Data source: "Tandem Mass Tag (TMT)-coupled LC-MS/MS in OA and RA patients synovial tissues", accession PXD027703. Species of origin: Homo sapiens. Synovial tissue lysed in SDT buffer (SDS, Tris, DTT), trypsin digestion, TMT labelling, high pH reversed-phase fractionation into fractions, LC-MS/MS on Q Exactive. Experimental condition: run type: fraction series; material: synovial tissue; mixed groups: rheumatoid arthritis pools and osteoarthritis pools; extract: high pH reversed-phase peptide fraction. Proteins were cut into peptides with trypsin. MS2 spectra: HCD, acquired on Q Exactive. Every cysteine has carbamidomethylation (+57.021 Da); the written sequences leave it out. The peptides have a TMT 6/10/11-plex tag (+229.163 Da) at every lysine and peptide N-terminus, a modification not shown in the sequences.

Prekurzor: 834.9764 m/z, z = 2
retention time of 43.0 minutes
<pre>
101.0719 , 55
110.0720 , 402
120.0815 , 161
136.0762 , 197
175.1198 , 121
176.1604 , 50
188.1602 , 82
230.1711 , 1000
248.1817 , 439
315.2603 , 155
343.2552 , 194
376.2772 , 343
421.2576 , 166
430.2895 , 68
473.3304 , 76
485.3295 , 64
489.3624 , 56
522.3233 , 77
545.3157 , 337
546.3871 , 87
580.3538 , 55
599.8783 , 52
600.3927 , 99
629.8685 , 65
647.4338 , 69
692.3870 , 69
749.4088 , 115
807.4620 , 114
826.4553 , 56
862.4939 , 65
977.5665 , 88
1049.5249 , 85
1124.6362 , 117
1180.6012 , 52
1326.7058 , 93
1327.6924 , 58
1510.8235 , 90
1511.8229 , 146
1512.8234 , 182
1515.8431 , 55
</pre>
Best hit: LSDFGLCTGLK
Assignment confidence: 99%
Mods: only the fixed ones
Chemical formula: C69[13C]8H127N15[15N]2O21S
Precursor error: +3.6 ppm
Cleavages seen: 10 of 10
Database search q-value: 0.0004
Stretches of unproven order: none
Matched peaks: whole tag = 230.1711 | y1+ = 376.2772 | b3+ = 545.3157 | b1+ = 343.2552 | immonium F = 120.0815 | a1+ = 315.2603 | y8+ = 1124.6362 | b5+ = 749.4088 | y5+ = 807.4620 | y10+ = 1326.7058 | y7+ = 977.5665 | y3+ = 546.3871 | b4+ = 692.3870 | y4+ = 647.4338 | b2+ = 430.2895 | b6+ = 862.4939 | y2+ = 489.3624 | prec-NH3++ = 826.4553 | b9+ = 1180.6012